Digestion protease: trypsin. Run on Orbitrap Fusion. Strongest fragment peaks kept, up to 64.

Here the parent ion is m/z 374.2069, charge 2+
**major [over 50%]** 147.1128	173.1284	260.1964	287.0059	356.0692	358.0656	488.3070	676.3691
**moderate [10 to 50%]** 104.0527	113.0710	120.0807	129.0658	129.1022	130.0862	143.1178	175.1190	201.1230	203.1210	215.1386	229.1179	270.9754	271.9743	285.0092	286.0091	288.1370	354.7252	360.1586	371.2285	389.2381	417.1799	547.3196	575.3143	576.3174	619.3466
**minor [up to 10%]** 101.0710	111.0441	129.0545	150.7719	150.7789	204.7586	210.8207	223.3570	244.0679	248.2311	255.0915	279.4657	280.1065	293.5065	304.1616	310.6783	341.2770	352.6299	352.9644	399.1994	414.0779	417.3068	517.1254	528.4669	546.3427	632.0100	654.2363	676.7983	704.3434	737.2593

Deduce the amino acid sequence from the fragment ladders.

The neutral mass is 746.399 Da for the 2+ precursor at m/z 374.2069.

y ladder as read from the C-terminus, with water plus a proton (19.018) as the base:
y1 147.1128: +128.0950 = K
y2 260.1964: +113.0836 = L/I
y3 389.2381: +129.0417 = E
y4 488.3070: +99.0689 = V
y5 619.3466: +131.0396 = M
y6 676.3691: +57.0225 = G
Delta (MH+ - last y): 71.04 = A

The peptide that matches is AGMVEIK, with a calculated mass of 746.400 Da. The steps do not tell L from I, so the letters chosen there are not shown by the ladders.

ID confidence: high
Peaks accounted for: 101.0710 a(2), 104.0527 immonium M, 129.0658 b(2), 129.1022 y(1)-18, 130.0862 y(1)-17, 147.1128 y(1), 260.1964 y(2), 288.1370 int GMV, 360.1586 int MVE, 371.2285 y(3)-18, 389.2381 y(3), 417.1799 int GMVE, 488.3070 y(4), 619.3466 y(5), 676.3691 y(6)